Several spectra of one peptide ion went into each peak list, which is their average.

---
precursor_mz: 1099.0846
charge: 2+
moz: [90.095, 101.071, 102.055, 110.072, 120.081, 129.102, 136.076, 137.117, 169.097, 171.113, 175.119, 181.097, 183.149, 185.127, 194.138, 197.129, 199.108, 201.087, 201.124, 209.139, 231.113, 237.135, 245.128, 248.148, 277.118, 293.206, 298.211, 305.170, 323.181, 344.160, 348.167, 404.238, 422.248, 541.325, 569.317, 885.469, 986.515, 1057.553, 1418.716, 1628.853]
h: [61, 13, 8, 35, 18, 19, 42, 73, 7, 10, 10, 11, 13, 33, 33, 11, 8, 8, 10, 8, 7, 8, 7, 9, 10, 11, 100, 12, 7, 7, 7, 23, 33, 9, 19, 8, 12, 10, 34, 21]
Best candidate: VGK[Label:13C(6)15N(2)]EFPLPTYATSGSAGLDLR[Label:13C(6)15N(4)]
Chance of being right: 90%
Chemical formula: C86[13C]12H155N19[15N]6O31; Calculated monoisotopic mass: 2196.1546 Da; Intensity explained: 64%; Bond coverage: 9 of 20; Protein: Deoxyuridine 5'-triphosphate nucleotidohydrolase (dut, P06968); Taxon: Escherichia coli
Fragment matches:
y2 298.21
imm. Y 136.08
y14 1418.72
y1 185.13
b4 422.25
internal-GK[Label:13C(6)15N(2)] 194.14
b4-H2O 404.24
y16 1628.85
a2 129.10
b5 569.32
imm. F 120.08
y10 986.52
internal-GK[Label:13C(6)15N(2)]E-H2O 305.17
b3 293.21
internal-PT-H2O 181.10
internal-EF 277.12
y11 1057.55
internal-GL 171.11
a5 541.33
internal-PT 199.11
y9 885.47
imm. E 102.06
internal-FP 245.13
internal-GK[Label:13C(6)15N(2)]E 323.18

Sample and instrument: Species of origin: Escherichia coli. Frag. method: HCD.